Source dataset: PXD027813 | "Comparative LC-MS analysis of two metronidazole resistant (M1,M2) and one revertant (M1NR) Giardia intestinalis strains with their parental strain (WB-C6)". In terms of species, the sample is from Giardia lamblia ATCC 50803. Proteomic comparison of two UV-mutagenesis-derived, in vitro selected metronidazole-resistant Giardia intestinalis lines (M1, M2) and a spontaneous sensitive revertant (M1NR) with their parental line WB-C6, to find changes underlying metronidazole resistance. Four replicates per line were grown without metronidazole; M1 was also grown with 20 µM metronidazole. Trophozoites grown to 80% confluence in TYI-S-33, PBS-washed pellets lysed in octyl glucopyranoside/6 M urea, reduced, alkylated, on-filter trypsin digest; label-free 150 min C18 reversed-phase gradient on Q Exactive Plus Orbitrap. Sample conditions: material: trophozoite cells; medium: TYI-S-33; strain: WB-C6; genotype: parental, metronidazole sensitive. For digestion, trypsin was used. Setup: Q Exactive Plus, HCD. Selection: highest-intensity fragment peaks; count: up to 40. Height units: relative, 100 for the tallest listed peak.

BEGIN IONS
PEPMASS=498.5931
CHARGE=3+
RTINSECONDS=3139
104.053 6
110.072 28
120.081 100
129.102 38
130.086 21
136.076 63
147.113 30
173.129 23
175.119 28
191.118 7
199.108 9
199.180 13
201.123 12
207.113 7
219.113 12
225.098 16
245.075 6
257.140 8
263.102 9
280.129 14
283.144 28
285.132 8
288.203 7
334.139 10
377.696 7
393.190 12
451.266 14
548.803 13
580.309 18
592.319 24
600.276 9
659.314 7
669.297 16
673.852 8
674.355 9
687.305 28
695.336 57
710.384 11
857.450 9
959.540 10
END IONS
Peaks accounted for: 147.113 y1 +K, 959.540 y8, 548.803 y9 2+ +H, 592.319 y10 2+ +S, 673.852 y11 2+ +Y, 129.102 y1-H2O, 130.086 y1-NH3, 283.144 a2, 225.098 int SH, 245.075 int DE, 110.072 imm(H), 120.081 imm(F), 136.076 imm(Y), 674.355 y11 2+ isotope
Suggested sequence: FYSHDEVKDLLK (good, 90%)
PTMs: none; Elemental formula: C69H104N16O21; Precursor mass error: +0.9 ppm; Explained intensity: 52%; Backbone bonds with an ion: 5 of 11; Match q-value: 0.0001; Protein match: Coiled-coil protein (GL50803_009515, A8BNH0); Taxon: Giardia intestinalis
Probably co-isolated: ADREQSIDEYLR, 3+, precursor 498.91. Ions: 175.119 y1, 288.203 y2, 451.266 y3, 580.309 y4, 600.276 b5, 687.305 b6, 695.336 y5